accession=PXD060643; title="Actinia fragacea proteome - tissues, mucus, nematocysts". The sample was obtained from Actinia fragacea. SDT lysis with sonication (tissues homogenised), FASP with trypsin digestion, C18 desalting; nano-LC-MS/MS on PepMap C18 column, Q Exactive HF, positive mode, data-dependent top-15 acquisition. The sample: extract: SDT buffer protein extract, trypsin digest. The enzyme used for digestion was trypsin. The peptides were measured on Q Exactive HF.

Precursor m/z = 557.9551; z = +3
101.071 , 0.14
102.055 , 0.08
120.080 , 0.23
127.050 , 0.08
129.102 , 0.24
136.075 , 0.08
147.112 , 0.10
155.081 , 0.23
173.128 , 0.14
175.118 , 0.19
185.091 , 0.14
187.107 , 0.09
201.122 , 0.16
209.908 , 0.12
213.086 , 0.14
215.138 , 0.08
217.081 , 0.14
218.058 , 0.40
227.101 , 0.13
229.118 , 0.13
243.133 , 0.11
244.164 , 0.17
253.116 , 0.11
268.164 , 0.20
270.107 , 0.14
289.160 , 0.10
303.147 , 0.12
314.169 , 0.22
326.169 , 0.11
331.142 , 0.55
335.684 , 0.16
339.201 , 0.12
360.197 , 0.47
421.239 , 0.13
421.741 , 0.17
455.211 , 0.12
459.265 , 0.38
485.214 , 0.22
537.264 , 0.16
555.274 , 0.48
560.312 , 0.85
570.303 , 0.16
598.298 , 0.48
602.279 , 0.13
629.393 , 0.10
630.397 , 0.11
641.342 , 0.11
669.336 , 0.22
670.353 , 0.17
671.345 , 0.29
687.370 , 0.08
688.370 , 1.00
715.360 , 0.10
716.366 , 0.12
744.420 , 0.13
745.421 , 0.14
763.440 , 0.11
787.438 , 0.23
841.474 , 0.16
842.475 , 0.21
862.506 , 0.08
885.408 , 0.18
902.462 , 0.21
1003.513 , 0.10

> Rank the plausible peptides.
C(+57.02)GLPGLATDVQTVANR
Assignment confidence: very high, 99%
Other candidates: nothing close

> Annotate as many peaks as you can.
y6: 688.370
y5: 560.312
b3: 331.142
b6: 598.298
int(PGLATD): 555.274
y3: 360.197
b2: 218.058
y4: 459.265
y6-NH3: 671.345
y7: 787.438
int(PG): 155.081
b5: 485.214
b7: 669.336
y8: 902.462
int(GLP): 268.164
y1: 175.118
b9: 885.408
y6-H2O: 670.353
a6: 570.303
int(TV): 201.122
y6-H2O++: 335.684
immonium Q: 101.071
int(TV-CO): 173.128
int(TD): 217.081
a3: 303.147
int(PGLA): 339.201
a7: 641.342
y2: 289.160
y9: 1003.513

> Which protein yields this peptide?
Proteasome subunit beta (LOC116295665, A0A6P8HVM2, Actinia tenebrosa), residues 51 to 66.